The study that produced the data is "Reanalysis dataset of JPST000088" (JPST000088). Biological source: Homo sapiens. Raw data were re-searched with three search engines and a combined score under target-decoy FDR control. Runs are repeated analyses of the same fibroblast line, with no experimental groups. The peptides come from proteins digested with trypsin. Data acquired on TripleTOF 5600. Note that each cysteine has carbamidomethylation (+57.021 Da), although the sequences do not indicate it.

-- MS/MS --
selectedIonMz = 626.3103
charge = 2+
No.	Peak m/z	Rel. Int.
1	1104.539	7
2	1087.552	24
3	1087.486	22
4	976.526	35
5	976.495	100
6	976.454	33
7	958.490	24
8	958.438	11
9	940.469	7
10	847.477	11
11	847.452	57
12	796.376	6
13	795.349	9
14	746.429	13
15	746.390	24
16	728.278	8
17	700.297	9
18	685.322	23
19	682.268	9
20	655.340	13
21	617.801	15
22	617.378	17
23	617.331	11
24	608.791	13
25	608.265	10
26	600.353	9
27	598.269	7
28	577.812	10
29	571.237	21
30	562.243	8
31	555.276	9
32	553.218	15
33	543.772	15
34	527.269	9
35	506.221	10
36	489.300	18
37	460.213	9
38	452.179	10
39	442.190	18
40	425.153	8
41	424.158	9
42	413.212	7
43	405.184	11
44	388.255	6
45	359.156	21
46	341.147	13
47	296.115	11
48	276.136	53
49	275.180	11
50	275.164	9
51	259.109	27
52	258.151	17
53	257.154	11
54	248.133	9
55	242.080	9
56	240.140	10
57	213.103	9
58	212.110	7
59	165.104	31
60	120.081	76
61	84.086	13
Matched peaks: 388.255 [y3 +IQK], 489.300 [y4 +T], 746.390 [y6 +EQ], 847.452 [y7 +T], 976.495 [y8 +E], 1104.539 [y9 +Q], 276.136 [b2 +FQ], 405.184 [b3 +E], 506.221 [b4 +T], 958.490 [y8-H2O], 543.772 [y9-H2O 2+], 259.109 [b2-NH3], 1087.486 [b9-H2O], 617.801 [prec-NH3 2+], 341.147 [internal QET-H2O], 359.156 [internal QET], 120.081 [F immonium]
Possible peptides:
1. FQETEQTIQK: 99%
Molecular formula: C54H86N14O20; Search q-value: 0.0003; Protein: EMILIN-2 (EMILIN2, Q9BXX0); Protein's organism: Homo sapiens